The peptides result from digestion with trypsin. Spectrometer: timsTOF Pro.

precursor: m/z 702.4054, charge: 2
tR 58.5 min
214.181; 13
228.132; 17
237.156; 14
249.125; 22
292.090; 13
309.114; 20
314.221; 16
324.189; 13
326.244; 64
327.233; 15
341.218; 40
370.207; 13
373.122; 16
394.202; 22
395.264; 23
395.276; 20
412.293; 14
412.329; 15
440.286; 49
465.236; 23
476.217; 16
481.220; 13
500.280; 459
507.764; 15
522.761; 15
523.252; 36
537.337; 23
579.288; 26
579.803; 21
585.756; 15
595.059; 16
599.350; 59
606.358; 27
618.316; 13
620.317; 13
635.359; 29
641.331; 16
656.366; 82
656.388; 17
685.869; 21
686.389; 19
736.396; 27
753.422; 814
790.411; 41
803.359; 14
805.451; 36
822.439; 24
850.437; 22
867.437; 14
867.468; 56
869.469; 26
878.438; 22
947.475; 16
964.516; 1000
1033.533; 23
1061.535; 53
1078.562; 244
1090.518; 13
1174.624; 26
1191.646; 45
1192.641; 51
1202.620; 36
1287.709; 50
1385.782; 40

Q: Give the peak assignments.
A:
- LN internal, 228.132
- b3, 326.244
- LLN internal, 341.218
- a4, 412.293
- b4, 440.286
- y4, 500.280
- b5, 537.337
- y5, 599.350
- y6, 656.366
- y7-17, 736.396
- y7, 753.422
- b8, 805.451
- y8-17, 850.437
- y8, 867.468
- y9, 964.516
- y10-17, 1061.535
- y10, 1078.562
- y11-17, 1174.624
- y11, 1191.646
- y11 13C, 1192.641
- y12-17, 1287.709

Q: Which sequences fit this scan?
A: VLLNPNPGVPLDR 99%

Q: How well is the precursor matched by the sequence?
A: Computed m/z 702.4039, giving +2.1 ppm error.

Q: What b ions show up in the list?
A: b3, b4, b5 and b8.